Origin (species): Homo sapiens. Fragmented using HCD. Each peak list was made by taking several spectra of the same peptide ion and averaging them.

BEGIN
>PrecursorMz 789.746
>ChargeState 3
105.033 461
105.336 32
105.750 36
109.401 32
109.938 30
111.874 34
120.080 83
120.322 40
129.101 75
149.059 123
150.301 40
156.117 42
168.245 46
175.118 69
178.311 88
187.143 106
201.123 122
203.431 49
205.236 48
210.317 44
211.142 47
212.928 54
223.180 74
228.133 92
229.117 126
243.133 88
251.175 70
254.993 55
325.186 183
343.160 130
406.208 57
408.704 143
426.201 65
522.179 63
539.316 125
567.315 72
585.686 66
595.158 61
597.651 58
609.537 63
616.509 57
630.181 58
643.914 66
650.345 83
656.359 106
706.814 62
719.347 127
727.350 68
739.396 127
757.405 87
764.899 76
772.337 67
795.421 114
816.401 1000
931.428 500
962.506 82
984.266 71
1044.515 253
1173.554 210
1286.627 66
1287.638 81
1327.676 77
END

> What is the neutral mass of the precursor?
Applying (m/z − 1.00728) × 3 yields 2366.216 Da.

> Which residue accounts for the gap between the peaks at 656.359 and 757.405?
The residue matching the gap of 101.046 is threonine (T), residue mass 101.048.

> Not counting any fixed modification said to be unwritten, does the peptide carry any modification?
Yes, record carbamidomethylation on C19.

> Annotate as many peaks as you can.
ion	m/z
y3 +C[Carbamidomethyl]VK	406.21
y6 +NAQ	719.35
y7 +P	816.40
y7²⁺	408.70
y8 +D	931.43
y9 +I	1044.52
y10 +E	1173.55
y11 +L	1286.63
b3 +VNE	343.16
b6 +SLL	656.36
b7 +T	757.41
y1-H2O	129.10
b7-H2O	739.40
int. SL	201.12
int. PL	211.14
int. LN	228.13
int. ID	229.12
int. LE	243.13
int. PLN	325.19
int. PLNLE	567.32
y11 isotope	1287.64

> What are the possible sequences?
VNESLLTPLNLEIDPNAQC[Carbamidomethyl]VK
Confidence: very strong, 98%

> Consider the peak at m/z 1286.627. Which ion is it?
At m/z 1286.627 the ion is y11, which denotes the last 11 residues (LEIDPNAQCVK), charge 1+.

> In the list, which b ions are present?
b3, b6 and b7.

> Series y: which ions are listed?
y3, y6, y7, y8, y9, y10 and y11.